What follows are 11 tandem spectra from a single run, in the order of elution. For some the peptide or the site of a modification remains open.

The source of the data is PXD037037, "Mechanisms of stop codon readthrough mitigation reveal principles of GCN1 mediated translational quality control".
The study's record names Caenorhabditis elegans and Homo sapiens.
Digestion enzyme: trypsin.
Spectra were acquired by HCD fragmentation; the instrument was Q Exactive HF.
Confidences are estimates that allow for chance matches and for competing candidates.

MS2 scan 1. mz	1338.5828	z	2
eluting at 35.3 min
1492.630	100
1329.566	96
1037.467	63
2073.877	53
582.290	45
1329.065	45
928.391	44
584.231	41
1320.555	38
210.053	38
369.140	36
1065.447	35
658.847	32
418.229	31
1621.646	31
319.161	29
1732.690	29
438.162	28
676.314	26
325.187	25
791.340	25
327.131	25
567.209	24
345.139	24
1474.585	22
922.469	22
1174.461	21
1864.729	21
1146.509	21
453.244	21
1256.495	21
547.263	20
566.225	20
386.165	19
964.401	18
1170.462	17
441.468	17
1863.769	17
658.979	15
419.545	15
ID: QEQSEPLNQEPSNEHHDEEVGDK as its M+1 isotope (99%)
Protein: Large neutral amino acids transporter small subunit 1 (aat-3, A0A0K3AVL7)
What each peak is: 319.161 (y3), 418.229 (y4), 547.263 (y5), 676.314 (y6), 791.340 (y7), 928.391 (y8), 1065.447 (y9), 1492.630 (y13), 1621.646 (y14), 1863.769 (y16), 2073.877 (y18), 1037.467 (y18^2+), 386.165 (b3), 1732.690 (y15-NH3), 369.140 (b3-NH3), 584.231 (b5-H2O), 1256.495 (b22-NH3^2+), 1329.065 (precursor-H2O^2+), 1329.566 (precursor-NH3^2+), 325.187 (internal PLN), 327.131 (internal EQS-H2O), 345.139 (internal EQS), 453.244 (internal PLNQ), 582.290 (internal PLNQE)

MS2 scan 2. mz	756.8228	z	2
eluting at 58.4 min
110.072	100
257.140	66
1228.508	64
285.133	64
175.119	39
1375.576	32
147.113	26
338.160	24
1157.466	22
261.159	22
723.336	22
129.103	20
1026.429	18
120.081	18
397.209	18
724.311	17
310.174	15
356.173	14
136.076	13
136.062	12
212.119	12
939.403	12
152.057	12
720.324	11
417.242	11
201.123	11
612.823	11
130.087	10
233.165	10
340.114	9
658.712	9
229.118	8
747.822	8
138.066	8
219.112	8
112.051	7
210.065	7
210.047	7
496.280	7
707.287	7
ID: HFAMSTNPC(+57.02)YQ(+0.98)R (80%) / HFAMSTN(+0.98)PC(+57.02)YQR (10%)
These differ only in where the modification sits.
Protein: Vitellogenin-2 (vit-2, P05690)
What each peak is (top candidate): 175.119 (y1), 724.311 (y5), 939.403 (y7), 1026.429 (y8), 1157.466 (y9), 1228.508 (y10), 1375.576 (y11), 285.133 (b2), 356.173 (b3), 707.287 (y5-NH3), 338.160 (b3-H2O), 257.140 (a2), 747.822 (precursor-H2O^2+), 219.112 (internal FA), 110.072 (immonium H), 120.081 (immonium F), 136.076 (immonium Y)

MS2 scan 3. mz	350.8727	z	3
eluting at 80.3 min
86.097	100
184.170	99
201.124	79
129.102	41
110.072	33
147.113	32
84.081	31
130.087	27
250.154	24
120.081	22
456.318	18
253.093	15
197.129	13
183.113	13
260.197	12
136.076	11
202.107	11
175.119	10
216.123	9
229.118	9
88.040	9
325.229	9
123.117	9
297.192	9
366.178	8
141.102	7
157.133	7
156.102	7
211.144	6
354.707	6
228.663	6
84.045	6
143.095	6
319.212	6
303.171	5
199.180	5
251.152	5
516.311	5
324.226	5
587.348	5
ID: DLLDHPVIK as its M+1 isotope (99%)
Protein: Membrane-associated tyrosine- and threonine-specific cdc2-inhibitory kinase wee-1.3 (wee-1.3, O18209)
What each peak is: 147.113 (y1), 260.197 (y2), 456.318 (y4), 228.663 (y4^2+), 297.192 (y5^2+), 354.707 (y6^2+), 229.118 (b2), 129.102 (y1-H2O), 130.087 (y1-NH3), 88.040 (a1), 201.124 (a2), 197.129 (internal PV), 253.093 (internal DH), 366.178 (internal LDH), 84.081 (immonium K-NH3), 86.097 (immonium L/I), 110.072 (immonium H)

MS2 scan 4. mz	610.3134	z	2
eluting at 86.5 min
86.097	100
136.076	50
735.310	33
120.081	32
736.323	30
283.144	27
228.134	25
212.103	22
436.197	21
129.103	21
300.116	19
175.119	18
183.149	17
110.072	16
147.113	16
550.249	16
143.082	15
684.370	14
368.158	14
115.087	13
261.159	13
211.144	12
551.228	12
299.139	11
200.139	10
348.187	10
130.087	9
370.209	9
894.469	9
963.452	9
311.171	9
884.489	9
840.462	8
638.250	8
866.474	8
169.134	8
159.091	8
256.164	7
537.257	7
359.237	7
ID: AALNIWSDSNK as its M+1 isotope (99%)
Protein: Semaphorin-2A (mab-20, Q95XP4)
What each peak is: 147.113 (y1), 261.159 (y2), 348.187 (y3), 550.249 (y5), 736.323 (y6), 963.452 (y8), 143.082 (b2), 256.164 (b3), 370.209 (b4), 129.103 (y1-H2O), 130.087 (y1-NH3), 115.087 (a2), 86.097 (immonium L/I), 159.091 (immonium W)

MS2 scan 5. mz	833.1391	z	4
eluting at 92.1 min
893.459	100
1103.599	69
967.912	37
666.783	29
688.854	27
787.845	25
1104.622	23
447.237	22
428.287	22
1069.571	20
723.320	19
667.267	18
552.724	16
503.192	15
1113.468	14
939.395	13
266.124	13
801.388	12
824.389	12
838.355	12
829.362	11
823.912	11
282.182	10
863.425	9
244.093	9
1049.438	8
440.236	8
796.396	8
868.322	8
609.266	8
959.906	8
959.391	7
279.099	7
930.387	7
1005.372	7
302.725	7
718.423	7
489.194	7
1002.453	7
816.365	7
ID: HQGNNSDDHVIDIETSDGYQPIPENIHQR as its M+1 isotope (99%)
Protein: 63 kDa sperm flagellar membrane protein (CELE_ZC247.1, G5EBP5)
What each peak is: 440.236 (y3), 796.396 (y6), 893.459 (y7), 447.237 (y7^2+), 1103.599 (y9), 266.124 (b2), 868.322 (b8), 1005.372 (b9), 503.192 (b9^2+), 552.724 (b10^2+), 609.266 (b11^2+), 666.783 (b12^2+), 723.320 (b13^2+), 787.845 (b14^2+), 838.355 (b15^2+), 939.395 (b17^2+), 967.912 (b18^2+), 1049.438 (b19^2+), 1113.468 (b20^2+), 688.854 (y11-H2O^2+), 829.362 (b15-H2O^2+), 930.387 (b17-H2O^2+), 959.391 (b18-NH3^2+), 244.093 (internal EN)

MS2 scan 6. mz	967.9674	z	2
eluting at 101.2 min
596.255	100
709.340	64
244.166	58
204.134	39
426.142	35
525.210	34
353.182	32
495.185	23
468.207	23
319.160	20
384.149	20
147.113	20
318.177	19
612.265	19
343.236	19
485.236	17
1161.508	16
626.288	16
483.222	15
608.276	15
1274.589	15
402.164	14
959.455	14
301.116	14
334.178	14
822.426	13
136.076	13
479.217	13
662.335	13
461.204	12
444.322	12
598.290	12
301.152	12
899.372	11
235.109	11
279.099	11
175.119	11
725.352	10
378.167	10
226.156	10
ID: N(+0.98)GQTVTC(+57.02)HYVLTLENGK (95%)
What each peak is: 147.113 (y1), 204.134 (y2), 318.177 (y3), 301.116 (b3), 402.164 (b4), 899.372 (b8), 1161.508 (b10), 1274.589 (b11), 301.152 (y3-NH3), 709.340 (y12-NH3^2+), 384.149 (b4-H2O), 483.222 (b5-H2O), 959.455 (precursor-NH3^2+), 136.076 (immonium Y)

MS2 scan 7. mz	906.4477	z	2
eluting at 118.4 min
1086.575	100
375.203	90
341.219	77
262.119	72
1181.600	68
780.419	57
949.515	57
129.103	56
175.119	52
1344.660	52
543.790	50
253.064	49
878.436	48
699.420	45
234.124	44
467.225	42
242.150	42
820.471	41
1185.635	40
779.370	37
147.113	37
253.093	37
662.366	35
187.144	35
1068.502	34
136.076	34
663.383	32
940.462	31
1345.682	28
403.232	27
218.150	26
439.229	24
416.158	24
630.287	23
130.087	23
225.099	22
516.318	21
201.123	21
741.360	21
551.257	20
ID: TIDHYLQYDC(+57.02)LLTR as its M+1 isotope (99%)
Protein: diacylglycerol cholinephosphotransferase (cept-2, G5EC25)
What each peak is: 175.119 (y1), 662.366 (y5), 940.462 (y7), 1068.502 (y8), 1181.600 (y9), 1344.660 (y10), 741.360 (y11^2+), 467.225 (b4), 630.287 (b5), 187.144 (a2), 439.229 (a4), 416.158 (internal DHY), 136.076 (immonium Y)

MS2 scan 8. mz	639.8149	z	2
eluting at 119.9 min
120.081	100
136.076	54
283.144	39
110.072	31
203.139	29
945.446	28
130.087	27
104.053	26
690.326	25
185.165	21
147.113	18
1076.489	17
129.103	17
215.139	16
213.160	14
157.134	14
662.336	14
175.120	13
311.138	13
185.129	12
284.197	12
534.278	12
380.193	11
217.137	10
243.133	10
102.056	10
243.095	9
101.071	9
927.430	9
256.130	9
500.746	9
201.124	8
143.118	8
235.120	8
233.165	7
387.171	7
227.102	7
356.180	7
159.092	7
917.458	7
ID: FYLEHPSAMLA (70%)
What each peak is: 203.139 (y2), 311.138 (b2), 690.326 (b5), 945.446 (b8), 1076.489 (b9), 185.129 (y2-H2O), 927.430 (b8-H2O), 283.144 (a2), 917.458 (a8), 215.139 (internal LE-CO), 235.120 (internal HP), 243.133 (internal LE), 256.130 (internal PSA), 380.193 (internal LEH), 387.171 (internal PSAM), 102.056 (immonium E), 104.053 (immonium M), 110.072 (immonium H), 120.081 (immonium F), 136.076 (immonium Y)

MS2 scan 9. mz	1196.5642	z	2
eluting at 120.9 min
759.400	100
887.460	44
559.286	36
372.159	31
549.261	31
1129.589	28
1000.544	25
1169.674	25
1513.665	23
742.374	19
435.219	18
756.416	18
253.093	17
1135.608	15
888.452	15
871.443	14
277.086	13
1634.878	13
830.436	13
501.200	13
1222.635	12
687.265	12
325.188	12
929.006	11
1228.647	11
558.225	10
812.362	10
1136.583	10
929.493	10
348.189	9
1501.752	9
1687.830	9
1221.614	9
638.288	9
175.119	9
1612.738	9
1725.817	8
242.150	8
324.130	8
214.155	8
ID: QLM(+15.99)EGEGEC(+57.02)LVELGAPINSNSK as its M+1 isotope (99%)
Protein: GTP-binding protein cgp-1 (cgp-1, Q18905)
What each peak is: 348.189 (y3), 435.219 (y4), 549.261 (y5), 759.400 (y7), 830.436 (y8), 887.460 (y9), 1000.544 (y10), 1129.589 (y11), 1228.647 (y12), 1501.752 (y14), 1687.830 (y16), 242.150 (b2), 742.374 (y7-NH3), 325.188 (b3-CH4SO), 372.159 (b3-NH3), 501.200 (b4-NH3), 558.225 (b5-NH3), 687.265 (b6-NH3), 214.155 (a2), 277.086 (internal M(+15.99)E)

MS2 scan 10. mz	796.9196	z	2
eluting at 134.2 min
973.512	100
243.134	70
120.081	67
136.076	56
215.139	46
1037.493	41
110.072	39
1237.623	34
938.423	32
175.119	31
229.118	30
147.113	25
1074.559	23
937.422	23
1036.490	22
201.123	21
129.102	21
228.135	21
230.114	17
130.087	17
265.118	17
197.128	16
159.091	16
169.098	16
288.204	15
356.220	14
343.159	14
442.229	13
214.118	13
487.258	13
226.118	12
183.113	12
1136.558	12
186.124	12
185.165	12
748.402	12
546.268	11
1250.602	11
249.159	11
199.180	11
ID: ELIYTPQFSPEIR (99%)
Protein: GST N-terminal domain-containing protein (faxc-1, Q9NA74)
What each peak is: 175.119 (y1), 288.204 (y2), 748.402 (y6), 973.512 (y8), 487.258 (y8^2+), 1074.559 (y9), 1237.623 (y10), 243.134 (b2), 356.220 (b3), 215.139 (a2), 226.118 (internal PQ), 265.118 (internal YT), 120.081 (immonium F), 136.076 (immonium Y)

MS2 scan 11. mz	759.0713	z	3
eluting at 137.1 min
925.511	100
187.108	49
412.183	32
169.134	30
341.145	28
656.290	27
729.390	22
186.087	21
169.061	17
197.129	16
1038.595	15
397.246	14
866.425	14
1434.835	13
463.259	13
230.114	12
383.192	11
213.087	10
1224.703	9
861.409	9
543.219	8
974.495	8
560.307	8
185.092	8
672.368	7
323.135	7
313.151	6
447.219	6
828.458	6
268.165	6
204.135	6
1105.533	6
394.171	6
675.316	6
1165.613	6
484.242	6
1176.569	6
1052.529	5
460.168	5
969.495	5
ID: GQPVADTGDPIK(+58.01)IPVGPETLGR (40%)
What each peak is: 672.368 (y6), 729.390 (y7), 828.458 (y8), 925.511 (y9), 463.259 (y9^2+), 1038.595 (y10), 1224.703 (y11), 1434.835 (y13), 186.087 (b2), 169.061 (b2-NH3), 268.165 (internal PVA), 383.192 (internal PVAD), 397.246 (internal PIK(+58.01)), 484.242 (internal PVADT)